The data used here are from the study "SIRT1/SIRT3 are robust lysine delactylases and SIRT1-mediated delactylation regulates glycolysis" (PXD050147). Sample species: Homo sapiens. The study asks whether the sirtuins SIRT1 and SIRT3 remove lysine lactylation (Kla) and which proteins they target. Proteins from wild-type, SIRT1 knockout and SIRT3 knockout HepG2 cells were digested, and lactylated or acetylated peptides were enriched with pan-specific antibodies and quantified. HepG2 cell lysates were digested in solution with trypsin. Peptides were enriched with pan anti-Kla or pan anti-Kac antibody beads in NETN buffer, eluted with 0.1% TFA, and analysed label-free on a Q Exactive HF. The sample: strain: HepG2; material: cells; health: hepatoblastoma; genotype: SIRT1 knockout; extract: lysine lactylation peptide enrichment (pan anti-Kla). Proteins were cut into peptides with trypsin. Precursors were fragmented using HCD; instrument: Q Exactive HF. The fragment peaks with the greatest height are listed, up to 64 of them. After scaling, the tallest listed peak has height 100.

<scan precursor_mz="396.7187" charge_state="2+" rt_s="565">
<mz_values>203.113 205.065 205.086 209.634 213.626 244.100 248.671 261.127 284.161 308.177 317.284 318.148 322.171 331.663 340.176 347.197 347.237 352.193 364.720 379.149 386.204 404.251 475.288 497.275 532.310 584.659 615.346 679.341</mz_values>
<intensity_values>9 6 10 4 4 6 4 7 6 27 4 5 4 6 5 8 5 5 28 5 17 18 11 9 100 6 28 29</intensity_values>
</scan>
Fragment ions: [(404.251, "y(3)"), (475.288, "y(4)"), (532.310, "y(5)"), (679.341, "y(6)"), (340.176, "y(6)(2+)"), (261.127, "b(2)"), (318.148, "b(3)"), (615.346, "y(6)-CH4SO"), (308.177, "y(6)-CH4SO(2+)"), (331.663, "y(6)-NH3(2+)"), (364.720, "p-CH4SO(2+)"), (205.065, "int. M[Oxidation]G"), (386.204, "int. GAGK[Lactyl]")]
Best match: LM[Oxidation]GAGK[Lactyl]K
Confidence: 80%
Other possibilities: LM[Oxidation]GAGKK[Lactyl] (5%)
Protein match: Small acidic protein (SMAP, O00193)
Taxon: Homo sapiens
Precursor neutral mass: 791.423 Da